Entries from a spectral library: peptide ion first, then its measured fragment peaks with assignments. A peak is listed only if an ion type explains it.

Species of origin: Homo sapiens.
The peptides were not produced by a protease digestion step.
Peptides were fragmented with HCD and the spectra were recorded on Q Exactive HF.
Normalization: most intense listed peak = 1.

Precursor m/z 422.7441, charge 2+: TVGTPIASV
86.097[1.00] [imm(L/I)]
173.129[0.80] [a2]
72.082[0.79] [imm(V)]
205.119[0.73] [y2]
118.087[0.60] [y1]
70.066[0.33] [imm(P)]
60.045[0.29] [imm(S)]
201.124[0.28] [b2]
159.077[0.27] [GT internal]
183.150[0.26] [PI-28 internal]
211.144[0.18] [PI internal]
258.145[0.16] [b3]
282.181[0.14] [PIA internal]
74.061[0.09] [a1]
187.108[0.09] [y2-18]
238.119[0.08] [GTP-18 internal]
359.193[0.07] [b4]
468.282[0.07] [y5-18]
256.130[0.07] [GTP internal]
551.320[0.06] [b6-18]
569.329[0.06] [b6]
369.214[0.05] [GTPI internal]
486.293[0.05] [y5]
276.156[0.05] [y3]
131.082[0.05] [GT-28 internal]
Reliability: 99%

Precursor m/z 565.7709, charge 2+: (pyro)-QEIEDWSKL
86.097[1.00] [imm(L/I)]
216.135[0.24] [SK internal]
347.229[0.23] [y3]
777.378[0.21] [y6]
260.197[0.21] [y2]
132.102[0.21] [y1]
354.166[0.20] [b3]
648.336[0.20] [y5]
243.134[0.18] [EI internal]
533.309[0.16] [y4]
326.171[0.16] [a3]
358.161[0.13] [IED internal]
159.092[0.12] [imm(W)]
759.366[0.12] [y6-18]
241.082[0.10] [b2]
84.045[0.09] [a1]
518.189[0.07] [EDWS internal]
84.081[0.07] [imm(K-17)]
102.055[0.06] [imm(E)]
215.139[0.06] [EI-28 internal]
213.087[0.06] [a2]
598.235[0.05] [b5]
302.115[0.05] [DW internal]
483.208[0.05] [b4]
431.153[0.04] [EDW internal]
198.124[0.03] [SK-18 internal]
245.077[0.03] [ED internal]
Reliability: 99%